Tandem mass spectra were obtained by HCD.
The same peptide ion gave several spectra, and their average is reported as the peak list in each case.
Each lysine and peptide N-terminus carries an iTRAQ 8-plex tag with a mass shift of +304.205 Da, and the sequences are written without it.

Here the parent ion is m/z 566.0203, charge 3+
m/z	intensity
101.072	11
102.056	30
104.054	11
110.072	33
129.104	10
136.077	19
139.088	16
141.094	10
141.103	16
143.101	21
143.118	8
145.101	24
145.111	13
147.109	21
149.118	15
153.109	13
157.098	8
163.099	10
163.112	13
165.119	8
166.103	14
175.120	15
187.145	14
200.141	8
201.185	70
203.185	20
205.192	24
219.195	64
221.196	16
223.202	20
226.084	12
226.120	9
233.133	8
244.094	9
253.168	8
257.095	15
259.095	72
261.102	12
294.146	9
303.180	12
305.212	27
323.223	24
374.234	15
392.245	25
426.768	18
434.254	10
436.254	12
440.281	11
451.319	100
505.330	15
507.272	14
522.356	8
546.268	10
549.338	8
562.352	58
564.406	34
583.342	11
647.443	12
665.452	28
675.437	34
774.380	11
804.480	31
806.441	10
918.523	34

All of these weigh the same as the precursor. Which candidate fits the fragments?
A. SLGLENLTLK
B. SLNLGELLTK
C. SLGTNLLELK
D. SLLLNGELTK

A; SLGLENLTLK.

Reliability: 99%
Fragment matches:
imm E 102.056
cleaved tag 305.212
b_1 392.245
y_1 451.319
b_2 505.330
b_3 562.352
y_2 564.406
y_3-18 647.443
y_3 665.452
b_4 675.437
b_5 804.480
b_6 918.523